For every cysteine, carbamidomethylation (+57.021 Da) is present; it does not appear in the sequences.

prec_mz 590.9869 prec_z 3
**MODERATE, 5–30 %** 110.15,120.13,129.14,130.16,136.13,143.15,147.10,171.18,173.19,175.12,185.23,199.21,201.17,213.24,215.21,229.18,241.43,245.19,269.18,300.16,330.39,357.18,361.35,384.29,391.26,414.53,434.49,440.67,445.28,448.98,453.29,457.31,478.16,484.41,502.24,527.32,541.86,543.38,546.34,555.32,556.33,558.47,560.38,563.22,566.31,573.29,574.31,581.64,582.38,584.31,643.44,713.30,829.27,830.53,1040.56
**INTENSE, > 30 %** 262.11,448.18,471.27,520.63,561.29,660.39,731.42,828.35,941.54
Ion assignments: 175.12 y1+ +R; 262.11 y2+ +S; 391.26 y3+ +E; 448.18 y4+ +G; 561.29 y5+ +L; 660.39 y6+ +V; 731.42 y7+ +A; 830.53 y8+ +V; 269.18 b2+ +(ac)-LL; 384.29 b3+ +D; 584.31 b5+ +SL; 828.35 b7+ +ED; 941.54 b8+ +I; 1040.56 b9+ +V; 520.63 b9++; 453.29 b4-H2O+; 566.31 b5-H2O+; 471.27 b4+ or b8++; 713.30 b6+ or y7-H2O+; 448.98 y4+ isotope; 829.27 b7+ isotope
Interpretation: (ac)-LLDSLEDIVAVLGESR 85%; or anything else 15%
Formula: C77H131N19O28; Calculated monoisotopic mass: 1769.9411 Da; Bond coverage: 12 of 15; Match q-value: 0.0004; Precursor neutral mass: 1769.939 Da; Residues whose order the peaks leave open: L1-L2, S4-L5, E6-D7

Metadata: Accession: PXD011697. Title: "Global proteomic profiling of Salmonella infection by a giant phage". Conditions of this sample: organism: Salmonella enterica serovar Typhimurium; material: cells; medium: M9CA medium with glucose. The digestion used trypsin. Mass spectrometer used: Orbitrap Fusion Lumos. Low-resolution MS/MS; allow 0.5 m/z on fragment masses.